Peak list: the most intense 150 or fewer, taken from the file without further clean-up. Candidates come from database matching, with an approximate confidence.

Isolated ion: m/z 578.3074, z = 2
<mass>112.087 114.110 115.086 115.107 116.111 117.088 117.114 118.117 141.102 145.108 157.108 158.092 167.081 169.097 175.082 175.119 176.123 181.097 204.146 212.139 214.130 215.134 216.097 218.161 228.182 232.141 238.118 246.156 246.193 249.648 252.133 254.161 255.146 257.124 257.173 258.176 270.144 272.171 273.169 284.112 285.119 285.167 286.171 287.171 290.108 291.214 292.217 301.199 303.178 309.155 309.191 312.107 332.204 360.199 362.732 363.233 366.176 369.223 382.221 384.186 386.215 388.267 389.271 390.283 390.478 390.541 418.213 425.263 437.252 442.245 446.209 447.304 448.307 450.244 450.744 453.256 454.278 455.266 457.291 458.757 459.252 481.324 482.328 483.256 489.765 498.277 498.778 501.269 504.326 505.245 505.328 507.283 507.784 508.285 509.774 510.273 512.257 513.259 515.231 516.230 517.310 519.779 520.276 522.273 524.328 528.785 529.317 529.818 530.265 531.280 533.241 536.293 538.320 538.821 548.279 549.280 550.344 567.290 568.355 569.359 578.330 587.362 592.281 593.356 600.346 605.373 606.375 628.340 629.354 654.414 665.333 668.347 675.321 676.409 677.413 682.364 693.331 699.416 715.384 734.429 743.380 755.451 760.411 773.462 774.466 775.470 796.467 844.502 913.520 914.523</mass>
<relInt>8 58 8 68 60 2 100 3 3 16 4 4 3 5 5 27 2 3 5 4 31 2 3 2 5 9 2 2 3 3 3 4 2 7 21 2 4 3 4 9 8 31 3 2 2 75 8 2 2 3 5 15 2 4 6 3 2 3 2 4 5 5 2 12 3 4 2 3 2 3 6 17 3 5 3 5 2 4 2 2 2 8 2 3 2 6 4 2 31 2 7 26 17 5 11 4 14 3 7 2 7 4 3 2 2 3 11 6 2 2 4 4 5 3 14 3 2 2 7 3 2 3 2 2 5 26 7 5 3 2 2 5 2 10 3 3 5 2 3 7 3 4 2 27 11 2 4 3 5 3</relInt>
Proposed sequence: [+144.1021]-S[+79.9663]APATGGVK[+144.1021] (prob. 90%)
Backbone bonds with an ion: 8 of 8
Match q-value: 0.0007
Neutral mass: 1154.600 Da
Labelled peaks:
y1 291.214
y2 390.283
y3 447.304
y4 504.326
y5 605.373
y6 676.409
y7 773.462
y8 844.502
b1 312.107
y5-18 587.362
y7-18 755.451
b2-98 285.167
b3-98 382.221
b4-98 453.256
b7-98 668.347
a1 284.112
parent-98^2 529.317
internal-TGG 216.097
internal-PAT-18 252.133
internal-PAT 270.144
internal-PATGG 384.186
internal-PATGGV 483.256
intact tag 145.108
tag reporter 114.110
tag reporter 115.107
tag reporter 116.111
tag reporter 117.114
tag reporter isotope 118.117
b2-98 isotope 286.171
y1 isotope 292.217
y3 isotope 448.307
y4 isotope 505.328
parent-98^2 isotope 529.818
y5 isotope 606.375
y6 isotope 677.413
y7 isotope 774.466
y7 2nd isotope 775.470

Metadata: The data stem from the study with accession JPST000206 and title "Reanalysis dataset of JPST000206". The material is from Homo sapiens. IMAC phosphopeptide enrichment, iTRAQ labelling (metastatic 116/117, parent 114/115), SCX fractionation, reversed-phase LC-MS/MS on LTQ Orbitrap Velos with HCD or CID fragmentation. Experimental condition: strain: HCT116; material: cells; extract: IMAC phosphopeptide enrichment; itraq mix: metastatic clone (116, 117) and non-metastatic parent clone (114, 115). Proteolytic enzyme: trypsin. The mass spectrometer used for acquisition was LTQ Orbitrap Velos.